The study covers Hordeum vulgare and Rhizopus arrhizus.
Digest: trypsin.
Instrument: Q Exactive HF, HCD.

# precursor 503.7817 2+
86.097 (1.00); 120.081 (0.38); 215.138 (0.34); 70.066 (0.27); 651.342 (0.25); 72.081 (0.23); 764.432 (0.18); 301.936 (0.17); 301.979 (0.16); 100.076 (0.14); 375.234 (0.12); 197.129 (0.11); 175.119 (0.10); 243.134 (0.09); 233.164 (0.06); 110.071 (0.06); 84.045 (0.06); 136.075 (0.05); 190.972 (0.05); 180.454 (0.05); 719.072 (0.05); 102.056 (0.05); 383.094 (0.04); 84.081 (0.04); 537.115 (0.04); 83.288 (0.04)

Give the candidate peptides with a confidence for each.
EILFESLR [0.95]

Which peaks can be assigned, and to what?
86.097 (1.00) imm. L/I; 120.081 (0.38) imm. F; 215.138 (0.34) a(2); 70.066 (0.27) unknown; 651.342 (0.25) y(5); 72.081 (0.23) unknown; 764.432 (0.18) y(6); 301.936 (0.17) unknown; 301.979 (0.16) unknown; 100.076 (0.14) unknown; 375.234 (0.12) y(3); 197.129 (0.11) unknown; 175.119 (0.10) y(1); 243.134 (0.09) b(2); 233.164 (0.06) unknown; 110.071 (0.06) unknown; 84.045 (0.06) imm. E-H2O; 136.075 (0.05) unknown; 190.972 (0.05) unknown; 180.454 (0.05) unknown; 719.072 (0.05) unknown; 102.056 (0.05) a(1); 383.094 (0.04) unknown; 84.081 (0.04) unknown; 537.115 (0.04) unknown; 83.288 (0.04) unknown

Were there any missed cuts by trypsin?
Count: 0.